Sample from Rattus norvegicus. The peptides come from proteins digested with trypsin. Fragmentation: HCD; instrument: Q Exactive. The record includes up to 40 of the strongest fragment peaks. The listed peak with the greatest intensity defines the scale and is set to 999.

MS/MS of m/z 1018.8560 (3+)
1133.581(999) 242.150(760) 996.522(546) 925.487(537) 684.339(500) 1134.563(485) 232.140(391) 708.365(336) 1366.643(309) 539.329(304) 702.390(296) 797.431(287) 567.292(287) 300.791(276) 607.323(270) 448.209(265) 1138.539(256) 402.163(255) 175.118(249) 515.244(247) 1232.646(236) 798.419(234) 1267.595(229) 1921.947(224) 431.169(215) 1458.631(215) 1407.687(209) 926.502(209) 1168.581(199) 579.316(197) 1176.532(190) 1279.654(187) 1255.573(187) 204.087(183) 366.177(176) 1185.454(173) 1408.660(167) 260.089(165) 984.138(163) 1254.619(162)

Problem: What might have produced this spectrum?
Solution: LQVEHTVTEEITDVDLVHAQIHVSEGR - 99%

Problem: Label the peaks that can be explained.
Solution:
1133.581  y10
242.150  b2
996.522  y9
925.487  y8
684.339  y6
232.140  y2
708.365  b6
797.431  y7
567.292  y10++
607.323  b5
448.209  y4
175.118  y1
1232.646  y11
1921.947  b17
1279.654  b11
366.177  internal VEH

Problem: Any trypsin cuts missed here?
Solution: There are none.

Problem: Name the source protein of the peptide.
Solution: Pyruvate carboxylase, mitochondrial (Pc, P52873), residues 329 to 355.

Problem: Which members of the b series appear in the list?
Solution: b2, b5, b6, b11 and b17.